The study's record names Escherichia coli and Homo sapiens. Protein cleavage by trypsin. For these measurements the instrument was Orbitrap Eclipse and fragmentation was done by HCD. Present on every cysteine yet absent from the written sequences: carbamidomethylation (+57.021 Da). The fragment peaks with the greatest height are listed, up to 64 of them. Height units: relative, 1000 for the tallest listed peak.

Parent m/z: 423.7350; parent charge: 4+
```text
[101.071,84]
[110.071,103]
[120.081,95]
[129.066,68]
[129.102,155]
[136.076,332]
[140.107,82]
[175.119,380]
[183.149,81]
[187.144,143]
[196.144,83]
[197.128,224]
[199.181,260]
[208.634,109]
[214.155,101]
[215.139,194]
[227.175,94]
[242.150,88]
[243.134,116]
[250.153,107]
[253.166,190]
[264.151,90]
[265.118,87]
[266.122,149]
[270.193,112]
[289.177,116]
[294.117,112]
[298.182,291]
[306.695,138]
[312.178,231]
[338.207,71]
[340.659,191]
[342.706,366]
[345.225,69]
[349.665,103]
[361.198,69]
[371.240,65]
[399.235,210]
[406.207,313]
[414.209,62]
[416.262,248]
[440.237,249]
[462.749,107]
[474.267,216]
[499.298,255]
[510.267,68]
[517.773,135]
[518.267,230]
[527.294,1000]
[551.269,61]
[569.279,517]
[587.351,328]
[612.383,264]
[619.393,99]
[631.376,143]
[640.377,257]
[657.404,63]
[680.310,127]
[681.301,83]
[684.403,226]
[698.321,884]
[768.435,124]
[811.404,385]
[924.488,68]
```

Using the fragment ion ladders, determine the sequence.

The precursor has m/z 423.7350 and charge 4+, which gives a neutral mass of 1690.911 Da.

Here is the y series, read from the C-terminus and starting from water plus a proton (19.018):
y1 175.119: +156.101 = R
y2 312.178: +137.059 = H
y3 440.237: +128.059 = Q
y4 569.279: +129.042 = E
y5 698.321: +129.042 = E
y6 811.404: +113.083 = L/I
y7 924.488: +113.084 = L/I
Mass difference, last y ion to MH+: 767.43 = a gap that this step does not resolve

The b series goes from the N-terminus, and its starting value is a proton (1.007):
b2 270.193: +269.186 = possibly L/I + R (order not shown)
b3 399.235: +129.042 = E
b4 527.294: +128.059 = Q
b5 640.377: +113.083 = L/I
b6 768.435: +128.058 = Q

From these steps alone: <269.186>EQLQLLEEQHR. Any L could be I.

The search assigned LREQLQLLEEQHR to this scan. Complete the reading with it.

LR weighs 269.185, for the gap of 269.186.
The peptide's calculated mass is 1690.911 Da.

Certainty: confident, 99%
Fragment ions: y1 (175.119) | y2 (312.178) | y3 (440.237) | y4 (569.279) | y5 (698.321) | y5^2 (349.665) | y6 (811.404) | y6^2 (406.207) | y7 (924.488) | y7^2 (462.749) | b2 (270.193) | b3 (399.235) | b4 (527.294) | b4^2 (264.151) | b5 (640.377) | b6 (768.435) | y4-H2O (551.269) | y5-H2O (680.310) | y5-NH3 (681.301) | y5-H2O^2 (340.659) | y8-H2O^2 (517.773) | y8-NH3^2 (518.267) | b2-NH3 (253.166) | b4-NH3 (510.267) | a3 (371.240) | a4 (499.298) | a5 (612.383) | internal-LL-CO (199.181) | internal-QL-CO (214.155) | internal-LE-CO (215.139) | internal-LL (227.175) | internal-QL (242.150) | internal-LE (243.134) | internal-REQ (414.209) | immonium Q (101.071) | immonium H (110.071)